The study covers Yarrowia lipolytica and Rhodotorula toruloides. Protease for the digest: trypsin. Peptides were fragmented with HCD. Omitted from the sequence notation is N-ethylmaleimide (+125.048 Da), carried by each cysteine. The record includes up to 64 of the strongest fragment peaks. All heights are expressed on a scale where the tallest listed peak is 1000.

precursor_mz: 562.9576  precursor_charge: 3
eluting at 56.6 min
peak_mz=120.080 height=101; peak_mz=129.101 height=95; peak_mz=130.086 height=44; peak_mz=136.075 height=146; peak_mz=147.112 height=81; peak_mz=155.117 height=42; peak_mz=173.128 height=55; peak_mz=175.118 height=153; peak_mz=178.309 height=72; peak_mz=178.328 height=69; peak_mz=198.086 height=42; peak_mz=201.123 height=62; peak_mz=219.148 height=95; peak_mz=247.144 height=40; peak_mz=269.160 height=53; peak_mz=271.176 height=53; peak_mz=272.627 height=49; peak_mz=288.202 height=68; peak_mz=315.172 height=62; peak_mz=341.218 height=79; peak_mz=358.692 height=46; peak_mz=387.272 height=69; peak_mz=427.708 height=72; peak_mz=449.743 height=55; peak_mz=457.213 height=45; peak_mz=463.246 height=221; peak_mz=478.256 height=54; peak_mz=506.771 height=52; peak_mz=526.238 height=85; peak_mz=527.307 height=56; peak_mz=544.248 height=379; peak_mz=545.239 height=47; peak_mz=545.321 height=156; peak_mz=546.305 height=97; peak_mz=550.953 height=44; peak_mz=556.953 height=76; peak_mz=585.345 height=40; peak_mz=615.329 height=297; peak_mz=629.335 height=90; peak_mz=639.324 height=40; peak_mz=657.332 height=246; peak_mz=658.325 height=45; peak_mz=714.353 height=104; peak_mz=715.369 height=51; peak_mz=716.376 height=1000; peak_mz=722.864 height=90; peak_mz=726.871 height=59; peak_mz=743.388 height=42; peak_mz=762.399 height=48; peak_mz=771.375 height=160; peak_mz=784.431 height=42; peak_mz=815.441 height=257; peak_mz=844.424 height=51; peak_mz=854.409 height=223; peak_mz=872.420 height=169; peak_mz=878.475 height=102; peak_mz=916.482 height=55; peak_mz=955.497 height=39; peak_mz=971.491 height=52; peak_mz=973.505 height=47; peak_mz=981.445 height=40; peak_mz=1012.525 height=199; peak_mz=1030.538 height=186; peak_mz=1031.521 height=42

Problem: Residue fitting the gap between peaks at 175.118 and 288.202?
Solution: Delta = 113.084; match: leucine or isoleucine (L/I) (residue mass 113.084).

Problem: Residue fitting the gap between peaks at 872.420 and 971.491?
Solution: They sit 99.071 apart, and that matches valine (V) (residue mass 99.068).

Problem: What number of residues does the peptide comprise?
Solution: Its length is 15 residues.

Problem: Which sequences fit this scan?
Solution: ARNDSIGGTVTCVIR 99%

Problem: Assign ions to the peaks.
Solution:
173.13 → internal SI-CO
175.12 → y1
201.12 → internal SI
271.18 → y2-NH3
272.63 → b5++
288.20 → y2
358.69 → y5++
387.27 → y3
427.71 → b9-H2O++
449.74 → y7-H2O++
457.21 → b4
478.26 → y8-H2O++
506.77 → y9-H2O++
526.24 → b5-H2O
544.25 → b5
556.95 → prec-H2O+++
615.33 → y4
629.34 → a6
639.32 → b6-H2O
657.33 → b6
714.35 → b7
716.38 → y5
771.38 → b8
815.44 → y6
844.42 → a9
854.41 → b9-H2O
872.42 → b9
916.48 → y7
955.50 → y8-H2O
971.49 → b10
973.51 → y8
1012.53 → y9-H2O
1030.54 → y9

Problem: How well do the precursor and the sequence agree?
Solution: Since the calculated m/z is 562.9579, the error works out to -0.6 ppm.

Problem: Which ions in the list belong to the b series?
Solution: b4, b5, b6, b7, b8, b9 and b10.

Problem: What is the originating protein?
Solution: Chorismate synthase (FGENESH: predicted gene_5.249, A0A0K3CD71, Rhodotorula toruloides), residues 214 to 228; it is shared, with other genes numbering 1.

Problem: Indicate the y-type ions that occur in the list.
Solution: y1, y2, y3, y4, y5, y6, y7, y8 and y9.